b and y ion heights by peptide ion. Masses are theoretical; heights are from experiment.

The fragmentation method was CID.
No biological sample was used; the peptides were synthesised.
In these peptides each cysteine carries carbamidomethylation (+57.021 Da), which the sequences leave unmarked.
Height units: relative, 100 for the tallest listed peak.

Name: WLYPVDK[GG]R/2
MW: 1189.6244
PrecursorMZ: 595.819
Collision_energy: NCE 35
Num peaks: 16
175.119 2 y1
300.171 39 b2
364.706 4 y5²⁺
417.257 29 y2
446.238 52 y6²⁺
463.234 37 b3
502.780 3 y7²⁺
532.284 5 y3
560.287 5 b4
631.352 3 y4
659.355 2 b5
728.405 100 y5
774.382 16 b6
891.468 54 y6
1004.552 6 y7
1016.520 2 b7

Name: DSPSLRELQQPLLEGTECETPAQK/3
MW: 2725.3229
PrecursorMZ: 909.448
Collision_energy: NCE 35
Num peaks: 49
346.208 2 y3
417.195 1 y7²⁺
443.261 41 y4
449.735 2 b8²⁺
500.235 2 b5
513.764 1 b9²⁺
544.309 10 y5
560.751 2 y10²⁺
577.794 4 b10²⁺
625.272 3 y11²⁺
626.320 2 b11²⁺
656.336 4 b6
673.352 8 y6
681.814 3 y12²⁺
682.862 8 b12²⁺
738.356 7 y13²⁺
739.404 23 b13²⁺
785.379 4 b7
786.882 15 y14²⁺
803.925 24 b14²⁺
832.436 4 b15²⁺
833.382 24 y7
850.912 7 y15²⁺
882.960 22 b16²⁺
898.463 15 b8
947.481 10 b17²⁺
962.425 8 y8
1026.521 10 b9
1027.497 18 b18²⁺
1036.004 1 y18²⁺
1063.472 5 y9
1092.018 16 b19²⁺
1114.055 2 y19²⁺
1120.494 19 y10
1142.542 100 b20²⁺
1154.580 22 b10
1191.068 2 b21²⁺
1214.113 2 y21²⁺
1226.587 3 b22²⁺
1249.536 10 y11
1251.633 2 b11
1262.639 2 y22²⁺
1290.616 23 b23²⁺
1306.155 2 y23²⁺
1362.621 4 y12
1364.717 3 b12
1477.801 3 b13
1572.757 2 y14
1606.844 2 b14

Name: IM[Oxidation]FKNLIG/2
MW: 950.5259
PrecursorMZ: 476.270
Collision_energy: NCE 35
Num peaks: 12
189.123 6 y2
261.127 8 b2
382.212 27 b6²⁺
408.195 5 b3
416.250 10 y4
419.728 3 y7²⁺
438.754 100 b7²⁺
544.345 3 y5
650.333 3 b5
691.414 30 y6
763.417 43 b6
838.449 5 y7

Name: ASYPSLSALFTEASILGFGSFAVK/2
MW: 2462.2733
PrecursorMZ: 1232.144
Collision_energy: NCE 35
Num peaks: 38
464.287 4 y4
551.319 8 y5
608.340 25 y6
619.309 3 b6
706.341 3 b7
713.882 1 y14²⁺
755.409 21 y7
777.378 5 b8
787.417 3 y15²⁺
812.430 100 y8
843.959 1 y16²⁺
879.477 2 y17²⁺
890.462 9 b9
922.993 2 y18²⁺
925.514 90 y9
1023.051 2 y20²⁺
1037.530 9 b10
1038.598 30 y10
1071.578 66 y21²⁺
1125.630 62 y11
1138.578 5 b11
1153.109 25 y22²⁺
1196.667 54 y12
1267.620 8 b12
1325.710 39 y13
1338.658 12 b13
1425.690 7 b14
1426.758 79 y14
1538.774 11 b15
1573.826 87 y15
1651.858 27 b16
1686.910 37 y16
1708.879 8 b17
1757.947 21 y17
1844.979 30 y18
1855.948 14 b18
1912.969 7 b19
1958.063 5 y19